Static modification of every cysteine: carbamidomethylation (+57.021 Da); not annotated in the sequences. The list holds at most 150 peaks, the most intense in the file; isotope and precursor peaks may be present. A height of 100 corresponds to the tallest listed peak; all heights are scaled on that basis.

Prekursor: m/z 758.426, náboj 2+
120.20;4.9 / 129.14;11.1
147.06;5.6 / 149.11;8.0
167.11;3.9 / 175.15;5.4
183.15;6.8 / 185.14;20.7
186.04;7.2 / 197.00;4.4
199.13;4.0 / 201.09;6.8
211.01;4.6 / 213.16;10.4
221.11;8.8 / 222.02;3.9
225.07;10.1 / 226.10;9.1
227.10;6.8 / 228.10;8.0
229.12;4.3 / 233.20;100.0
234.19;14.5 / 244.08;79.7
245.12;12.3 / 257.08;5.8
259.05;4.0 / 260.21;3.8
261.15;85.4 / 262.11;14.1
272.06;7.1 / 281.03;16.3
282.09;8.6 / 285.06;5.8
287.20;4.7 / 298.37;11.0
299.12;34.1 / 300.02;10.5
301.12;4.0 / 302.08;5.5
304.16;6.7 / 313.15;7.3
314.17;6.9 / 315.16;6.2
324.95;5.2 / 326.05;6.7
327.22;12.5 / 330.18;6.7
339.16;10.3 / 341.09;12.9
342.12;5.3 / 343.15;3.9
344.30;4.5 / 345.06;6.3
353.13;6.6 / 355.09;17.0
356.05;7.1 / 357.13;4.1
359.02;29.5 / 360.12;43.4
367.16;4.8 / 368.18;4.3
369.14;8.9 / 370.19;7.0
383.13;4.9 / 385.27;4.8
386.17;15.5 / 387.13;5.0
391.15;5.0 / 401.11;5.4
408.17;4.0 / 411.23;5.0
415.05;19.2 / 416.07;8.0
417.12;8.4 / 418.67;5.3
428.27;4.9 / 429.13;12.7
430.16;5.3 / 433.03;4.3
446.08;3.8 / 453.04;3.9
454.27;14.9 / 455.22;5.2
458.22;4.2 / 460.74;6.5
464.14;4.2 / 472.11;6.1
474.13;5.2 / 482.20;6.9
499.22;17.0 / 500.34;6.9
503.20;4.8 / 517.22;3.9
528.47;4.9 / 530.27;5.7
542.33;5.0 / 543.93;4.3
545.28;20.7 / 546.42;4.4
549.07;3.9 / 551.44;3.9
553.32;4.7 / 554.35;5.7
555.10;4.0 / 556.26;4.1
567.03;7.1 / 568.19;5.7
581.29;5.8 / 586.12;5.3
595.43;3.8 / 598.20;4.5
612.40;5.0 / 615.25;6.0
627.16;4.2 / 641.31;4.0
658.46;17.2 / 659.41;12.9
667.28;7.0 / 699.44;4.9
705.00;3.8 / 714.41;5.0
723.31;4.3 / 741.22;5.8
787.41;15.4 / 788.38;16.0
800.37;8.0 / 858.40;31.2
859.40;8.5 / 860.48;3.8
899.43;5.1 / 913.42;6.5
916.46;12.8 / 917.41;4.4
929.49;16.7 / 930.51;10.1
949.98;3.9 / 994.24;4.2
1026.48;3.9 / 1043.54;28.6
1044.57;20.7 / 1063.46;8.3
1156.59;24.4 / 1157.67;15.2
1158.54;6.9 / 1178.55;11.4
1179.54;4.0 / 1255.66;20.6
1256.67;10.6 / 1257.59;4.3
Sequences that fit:
  FIVLNAAELSVDPK: high, 99%
Modified residues: none; Monoisotopic mass: 1514.8344 Da; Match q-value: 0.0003; Protein match: Aminopeptidase (LOC101250430, A0A3Q7HMJ3); Residues: 52-65; Precursor neutral mass: 1514.837 Da; Order not fixed by the main ion series: F1-I2, E8-L9
Ion assignments: 129.14 y1-H2O, 147.06 y1, 233.20 a2, 244.08 y2, 261.15 b2, 341.09 y3-H2O, 360.12 b3, 458.22 y4, 545.28 y5, 546.42 y5 M+1, 658.46 b6 or y6, 787.41 y7, 858.40 y8, 859.40 y8 M+1, 929.49 y9, 930.51 y9 M+1, 1026.48 y10-NH3, 1043.54 y10, 1044.57 y10 M+1, 1156.59 y11, 1157.67 b11, 1158.54 b11 M+1, 1255.66 y12, 1256.67 y12 M+1

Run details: In terms of species, the sample is from Solanum lycopersicum. Plastoglobules isolated by sucrose gradient flotation, acetone precipitated, miST digestion with LysC/trypsin, SCX cleanup, nanoLC-MS/MS on Orbitrap Exploris 480. Sample conditions: strain: Micro-Tom; material: fruit plastoglobules. Enzyme used for proteolysis: trypsin. Analysis was carried out on Orbitrap Exploris 480. Fragments were measured at unit resolution, so match them within 0.5 m/z.